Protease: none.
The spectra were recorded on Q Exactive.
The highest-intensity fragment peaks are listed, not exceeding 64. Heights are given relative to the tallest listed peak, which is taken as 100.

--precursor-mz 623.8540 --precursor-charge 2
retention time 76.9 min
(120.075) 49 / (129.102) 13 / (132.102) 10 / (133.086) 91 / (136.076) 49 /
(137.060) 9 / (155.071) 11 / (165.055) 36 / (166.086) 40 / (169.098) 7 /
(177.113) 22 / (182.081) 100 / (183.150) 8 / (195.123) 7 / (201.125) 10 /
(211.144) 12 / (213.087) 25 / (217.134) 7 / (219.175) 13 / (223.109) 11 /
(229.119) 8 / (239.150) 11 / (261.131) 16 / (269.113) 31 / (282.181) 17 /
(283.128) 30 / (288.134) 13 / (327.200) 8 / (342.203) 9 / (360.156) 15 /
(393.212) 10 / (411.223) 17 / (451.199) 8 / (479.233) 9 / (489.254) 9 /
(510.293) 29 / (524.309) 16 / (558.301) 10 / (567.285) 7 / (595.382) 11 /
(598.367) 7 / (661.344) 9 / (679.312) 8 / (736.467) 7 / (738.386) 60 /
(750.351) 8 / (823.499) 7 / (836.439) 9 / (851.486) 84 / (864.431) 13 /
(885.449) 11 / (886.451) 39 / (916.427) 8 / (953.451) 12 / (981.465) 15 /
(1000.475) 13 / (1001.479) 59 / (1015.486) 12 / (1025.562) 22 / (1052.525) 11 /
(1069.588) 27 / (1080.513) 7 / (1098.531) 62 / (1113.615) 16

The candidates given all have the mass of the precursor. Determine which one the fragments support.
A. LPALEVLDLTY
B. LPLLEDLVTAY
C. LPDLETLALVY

The peptide is LPALEVLDLTY (A).

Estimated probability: 0.95
Ion assignments:
m/z 182.081: y1
m/z 283.128: y2
m/z 211.144: b2
m/z 282.181: b3
m/z 524.309: b5
m/z 736.467: b7
m/z 851.486: b8
m/z 183.150: a2
m/z 342.203: internal LEV
m/z 411.223: internal PALE
m/z 510.293: internal PALEV
m/z 136.076: imm(Y)